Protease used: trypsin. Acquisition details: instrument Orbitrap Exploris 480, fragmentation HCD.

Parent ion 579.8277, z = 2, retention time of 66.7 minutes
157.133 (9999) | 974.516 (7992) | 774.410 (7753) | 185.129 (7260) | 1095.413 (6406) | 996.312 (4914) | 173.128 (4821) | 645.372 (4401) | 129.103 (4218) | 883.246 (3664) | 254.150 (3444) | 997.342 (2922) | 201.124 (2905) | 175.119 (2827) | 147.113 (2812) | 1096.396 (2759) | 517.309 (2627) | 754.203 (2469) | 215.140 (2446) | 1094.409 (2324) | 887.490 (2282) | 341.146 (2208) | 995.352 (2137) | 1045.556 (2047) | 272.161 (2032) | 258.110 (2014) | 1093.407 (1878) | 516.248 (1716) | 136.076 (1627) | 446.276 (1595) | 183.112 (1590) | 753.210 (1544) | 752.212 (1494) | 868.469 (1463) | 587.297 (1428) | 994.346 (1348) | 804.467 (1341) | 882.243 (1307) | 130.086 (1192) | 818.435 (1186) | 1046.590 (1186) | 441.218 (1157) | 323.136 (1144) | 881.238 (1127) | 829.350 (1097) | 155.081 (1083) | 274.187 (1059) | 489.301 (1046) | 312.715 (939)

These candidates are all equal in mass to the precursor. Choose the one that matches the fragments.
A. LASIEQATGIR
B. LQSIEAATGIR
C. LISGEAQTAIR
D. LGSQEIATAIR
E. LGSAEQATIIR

LASIEQATGIR, labeled A.

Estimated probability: 99%
Peak annotations: 157.13 is a2; 173.13 is int. SI-CO; 175.12 is y1; 183.11 is int. SI-H2O; 185.13 is b2; 201.12 is int. SI; 254.15 is b3-H2O; 258.11 is int. EQ; 272.16 is b3; 446.28 is y4; 517.31 is y5; 645.37 is y6; 774.41 is y7; 887.49 is y8; 974.52 is y9; 1045.56 is y10